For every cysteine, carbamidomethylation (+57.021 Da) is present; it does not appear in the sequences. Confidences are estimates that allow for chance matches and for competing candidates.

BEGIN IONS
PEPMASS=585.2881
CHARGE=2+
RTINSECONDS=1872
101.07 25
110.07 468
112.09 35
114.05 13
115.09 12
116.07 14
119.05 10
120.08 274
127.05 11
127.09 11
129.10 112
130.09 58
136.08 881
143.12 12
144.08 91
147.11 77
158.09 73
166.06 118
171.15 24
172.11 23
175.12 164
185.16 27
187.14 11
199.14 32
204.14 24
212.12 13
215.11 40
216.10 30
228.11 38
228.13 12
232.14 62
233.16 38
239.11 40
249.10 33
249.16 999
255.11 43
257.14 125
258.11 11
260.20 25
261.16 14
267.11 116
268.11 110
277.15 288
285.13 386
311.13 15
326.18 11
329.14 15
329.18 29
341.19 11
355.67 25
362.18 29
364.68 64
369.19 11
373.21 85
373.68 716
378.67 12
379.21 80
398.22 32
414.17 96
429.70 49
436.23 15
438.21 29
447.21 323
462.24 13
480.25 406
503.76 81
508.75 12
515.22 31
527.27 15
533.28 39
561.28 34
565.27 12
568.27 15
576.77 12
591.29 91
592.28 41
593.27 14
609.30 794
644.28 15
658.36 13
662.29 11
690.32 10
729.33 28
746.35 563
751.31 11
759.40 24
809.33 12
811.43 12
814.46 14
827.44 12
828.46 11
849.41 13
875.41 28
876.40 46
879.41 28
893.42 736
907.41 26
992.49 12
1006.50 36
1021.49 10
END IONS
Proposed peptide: YIFHETFGR - high
PTMs: none | Elemental formula: C56H76N14O14 | Error: -4.2 ppm | Source protein: Dynamin-1-like protein (DNM1L, O00429) | Residues: 368-376 | Organism: Homo sapiens | Observed mass: 1168.562 Da
Explained peaks: imm. H at 110.07, imm. R-NH3 at 112.09, imm. F at 120.08, imm. Y at 136.08, y1-NH3 at 158.09, y1 at 175.12, y2-NH3 at 215.11, y2 at 232.14, internal IF-CO at 233.16, internal HE-CO at 239.11, internal HE-H2O at 249.10, a2 at 249.16, internal FH-CO at 257.14, internal IF at 261.16, internal HE at 267.11, b2 at 277.15, internal FH at 285.13, y3-NH3 at 362.18, y6-H2O++ at 364.68, y6++ at 373.68, y3 at 379.21, internal IFH at 398.22, internal FHE at 414.17, y7-H2O++ at 438.21, y7++ at 447.21, y4-H2O at 462.24, y4 at 480.25, y8++ at 503.76, internal FHET at 515.22, a4 at 533.28, b4 at 561.28, precursor-NH3++ at 576.77, y5-H2O at 591.29, y5 at 609.30, b5 at 690.32, y6-NH3 at 729.33, y6 at 746.35, y7-H2O at 875.41, y7-NH3 at 876.40, y7 at 893.42, y8 at 1006.50

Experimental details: The sample originates from Homo sapiens. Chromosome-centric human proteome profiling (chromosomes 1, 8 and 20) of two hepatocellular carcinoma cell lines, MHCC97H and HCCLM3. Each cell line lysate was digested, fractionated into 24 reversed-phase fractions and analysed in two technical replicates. Recorded for this sample: run type: fraction series; strain: MHCC97H; material: cells; health: hepatocellular carcinoma; method: Q Exactive, data-dependent LC-MS/MS. These are HCD spectra.